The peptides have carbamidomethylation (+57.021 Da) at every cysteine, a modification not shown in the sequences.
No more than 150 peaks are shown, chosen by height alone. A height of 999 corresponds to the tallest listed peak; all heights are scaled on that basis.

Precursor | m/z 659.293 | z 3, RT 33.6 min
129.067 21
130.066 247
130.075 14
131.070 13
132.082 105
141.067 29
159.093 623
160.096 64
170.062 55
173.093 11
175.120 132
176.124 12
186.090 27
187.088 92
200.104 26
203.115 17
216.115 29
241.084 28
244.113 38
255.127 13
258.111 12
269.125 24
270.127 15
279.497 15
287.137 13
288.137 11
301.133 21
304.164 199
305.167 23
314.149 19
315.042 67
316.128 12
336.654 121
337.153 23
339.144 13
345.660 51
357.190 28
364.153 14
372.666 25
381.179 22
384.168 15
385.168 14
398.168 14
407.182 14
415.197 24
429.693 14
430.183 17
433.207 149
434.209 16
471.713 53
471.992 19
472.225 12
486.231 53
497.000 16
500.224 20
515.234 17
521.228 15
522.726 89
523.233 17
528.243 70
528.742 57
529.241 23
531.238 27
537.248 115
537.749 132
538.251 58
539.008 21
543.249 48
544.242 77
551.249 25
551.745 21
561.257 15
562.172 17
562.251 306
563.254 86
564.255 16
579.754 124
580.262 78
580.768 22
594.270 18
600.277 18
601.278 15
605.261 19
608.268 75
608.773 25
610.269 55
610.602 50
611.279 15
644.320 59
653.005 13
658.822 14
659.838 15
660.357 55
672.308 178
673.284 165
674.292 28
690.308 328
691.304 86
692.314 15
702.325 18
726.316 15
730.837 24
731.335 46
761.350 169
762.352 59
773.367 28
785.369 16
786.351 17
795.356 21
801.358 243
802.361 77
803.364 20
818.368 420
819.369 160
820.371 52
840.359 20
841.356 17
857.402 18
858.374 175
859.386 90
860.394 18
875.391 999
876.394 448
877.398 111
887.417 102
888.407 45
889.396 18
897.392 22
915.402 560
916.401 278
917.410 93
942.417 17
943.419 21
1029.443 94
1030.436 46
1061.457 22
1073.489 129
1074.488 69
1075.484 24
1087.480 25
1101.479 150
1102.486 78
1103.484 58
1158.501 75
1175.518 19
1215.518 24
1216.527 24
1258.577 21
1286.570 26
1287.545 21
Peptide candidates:
1. AEREWEGGWGGAQEEER, probability 0.99
PTMs: none | Bond coverage: 15 of 16 | From protein: C-type lectin domain family 11 member A (CLEC11A, Q9Y240) | Position in protein: 25-41 | Organism: Homo sapiens | Observed mass: 1974.857 Da
Matched peaks: 129.067 is int GA, 159.093 is immonium W, 160.096 is immonium W isotope, 173.093 is a(2), 175.120 is y(1), 176.124 is y(1) isotope, 186.090 is int GGA, 200.104 is int AQ, 258.111 is int QE, 287.137 is y(2)-NH3, 288.137 is int EW-CO, 301.133 is int GGW, 304.164 is y(2), 305.167 is y(2) isotope, 314.149 is int GGAQ, 316.128 is int EW, 336.654 is y(5)-H2O^2, 337.153 is y(5)-H2O^2 isotope, 345.660 is y(5)^2, 357.190 is b(3), 372.666 is y(6)-NH3^2, 381.179 is y(6)^2, 415.197 is y(3)-H2O, 429.693 is b(7)^2, 433.207 is y(3), 434.209 is y(3) isotope, 486.231 is b(4), 522.726 is y(9)-NH3^2, 523.233 is y(9)-NH3^2 isotope, 531.238 is y(9)^2, 544.242 is y(4)-H2O, 551.249 is b(9)^2, 551.745 is b(9)^2 isotope, 562.251 is y(4), 563.254 is y(4) isotope, 564.255 is y(4) 2nd isotope, 579.754 is b(10)^2, 601.278 is int EREW, 608.268 is b(11)^2, 608.773 is b(11)^2 isotope, 644.320 is a(5), 672.308 is b(5), 673.284 is y(5)-NH3, 674.292 is y(5)-NH3 isotope, 690.308 is y(5), 761.350 is y(6), 762.352 is y(6) isotope, 773.367 is a(6), 801.358 is b(6), 802.361 is b(6) isotope, 803.364 is b(6) 2nd isotope, 818.368 is y(7), 819.369 is y(7) isotope, 820.371 is y(7) 2nd isotope, 840.359 is b(7)-H2O, 841.356 is b(7)-H2O isotope, 858.374 is b(7), 875.391 is y(8), 876.394 is y(8) isotope, 877.398 is y(8) 2nd isotope, 888.407 is y(15)^2, 897.392 is b(8)-H2O, 915.402 is b(8), 916.401 is b(8) isotope, 917.410 is b(8) 2nd isotope, 1061.457 is y(9), 1073.489 is a(9), 1074.488 is a(9) isotope, 1075.484 is a(9) 2nd isotope, 1101.479 is b(9), 1102.486 is b(9) isotope, 1103.484 is b(9) 2nd isotope, 1158.501 is b(10), 1175.518 is y(11), 1215.518 is b(11), 1216.527 is b(11) isotope, 1286.570 is b(12), 1287.545 is y(12)-NH3

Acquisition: Sampled organism(s): Homo sapiens. Fragmentation technique: HCD.